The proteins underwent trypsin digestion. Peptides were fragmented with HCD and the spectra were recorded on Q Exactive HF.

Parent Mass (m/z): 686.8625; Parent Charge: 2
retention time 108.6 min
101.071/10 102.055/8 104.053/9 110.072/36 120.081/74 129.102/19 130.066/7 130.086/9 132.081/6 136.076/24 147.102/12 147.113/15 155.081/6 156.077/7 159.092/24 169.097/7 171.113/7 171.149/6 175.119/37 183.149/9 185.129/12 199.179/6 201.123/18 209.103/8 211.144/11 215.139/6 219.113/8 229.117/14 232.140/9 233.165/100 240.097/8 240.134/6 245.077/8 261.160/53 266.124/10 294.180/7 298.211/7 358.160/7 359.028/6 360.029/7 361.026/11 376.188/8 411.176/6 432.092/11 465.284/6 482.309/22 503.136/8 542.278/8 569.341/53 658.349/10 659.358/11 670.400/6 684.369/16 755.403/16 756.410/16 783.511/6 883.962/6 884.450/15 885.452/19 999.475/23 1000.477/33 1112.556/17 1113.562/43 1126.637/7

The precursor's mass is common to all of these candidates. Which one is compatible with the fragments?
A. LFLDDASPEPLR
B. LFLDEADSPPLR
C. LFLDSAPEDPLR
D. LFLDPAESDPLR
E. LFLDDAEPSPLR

Option B: LFLDEADSPPLR. Ion types: b and y; matched: 5 for A, 9 for B, 5 for C, 5 for D and 6 for E.

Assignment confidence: 99%
Peak assignments:
| m/z | ion |
|---|---|
| 102.055 | E immonium |
| 120.081 | F immonium |
| 175.119 | y_1 |
| 183.149 | PL-28 internal |
| 201.123 | LD-28 internal |
| 211.144 | PL internal |
| 229.117 | LD internal |
| 233.165 | a_2 |
| 245.077 | DE internal |
| 261.160 | b_2 |
| 358.160 | LDE internal |
| 376.188 | FLD internal |
| 465.284 | y_4-17 |
| 482.309 | y_4 |
| 569.341 | y_5 |
| 684.369 | y_6 |
| 755.403 | y_7 |
| 884.450 | y_8 |
| 999.475 | y_9 |
| 1112.556 | y_10 |